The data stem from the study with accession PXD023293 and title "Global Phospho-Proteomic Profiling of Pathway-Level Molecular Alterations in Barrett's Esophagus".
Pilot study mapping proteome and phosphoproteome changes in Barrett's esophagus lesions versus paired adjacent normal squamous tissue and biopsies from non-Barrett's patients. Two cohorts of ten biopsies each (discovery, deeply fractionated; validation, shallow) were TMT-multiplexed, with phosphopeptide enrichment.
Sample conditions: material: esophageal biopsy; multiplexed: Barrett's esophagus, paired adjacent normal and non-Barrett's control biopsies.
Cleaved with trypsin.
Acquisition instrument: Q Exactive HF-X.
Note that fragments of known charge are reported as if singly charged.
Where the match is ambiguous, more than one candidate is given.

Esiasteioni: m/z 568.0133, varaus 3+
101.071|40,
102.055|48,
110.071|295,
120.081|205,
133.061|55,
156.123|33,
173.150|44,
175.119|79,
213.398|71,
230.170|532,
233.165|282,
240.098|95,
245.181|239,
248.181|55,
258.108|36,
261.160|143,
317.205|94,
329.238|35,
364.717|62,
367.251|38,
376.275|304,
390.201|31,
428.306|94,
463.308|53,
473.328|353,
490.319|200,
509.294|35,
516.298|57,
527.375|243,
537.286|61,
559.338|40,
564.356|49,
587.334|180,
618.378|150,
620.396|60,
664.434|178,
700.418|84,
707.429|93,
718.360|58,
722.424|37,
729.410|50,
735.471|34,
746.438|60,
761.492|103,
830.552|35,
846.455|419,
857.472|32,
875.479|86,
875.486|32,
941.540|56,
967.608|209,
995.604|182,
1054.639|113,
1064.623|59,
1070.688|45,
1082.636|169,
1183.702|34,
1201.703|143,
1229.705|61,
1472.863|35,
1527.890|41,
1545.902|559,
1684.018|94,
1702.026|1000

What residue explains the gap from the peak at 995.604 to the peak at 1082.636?
The distance between the peaks is 87.032, which fits the residue mass of serine (S), 87.032.

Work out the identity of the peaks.
| m/z | ion |
|---|---|
| 1702.026 | parent |
| 230.170 | intact tag |
| 473.328 | y2 |
| 376.275 | y1 |
| 110.071 | Imm-H |
| 967.608 | a5 |
| 120.081 | Imm-F |
| 995.604 | b5 |
| 1082.636 | b6 |
| 1201.703 | a7 |
| 1054.639 | a6 |
| 761.492 | b3 |
| 317.205 | b1 |
| 707.429 | y4 |
| 1229.705 | b7 |
| 620.396 | y3 |
| 1064.623 | b6-H2O |
| 941.540 | y6 |

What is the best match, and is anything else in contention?
(tmt)-SK(tmt)SPHSFPK(tmt), probability 0.99

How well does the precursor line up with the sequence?
The deviation from the calculated m/z of 568.0134 is -0.1 ppm.

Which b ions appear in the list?
b1, b3, b5, b6 and b7.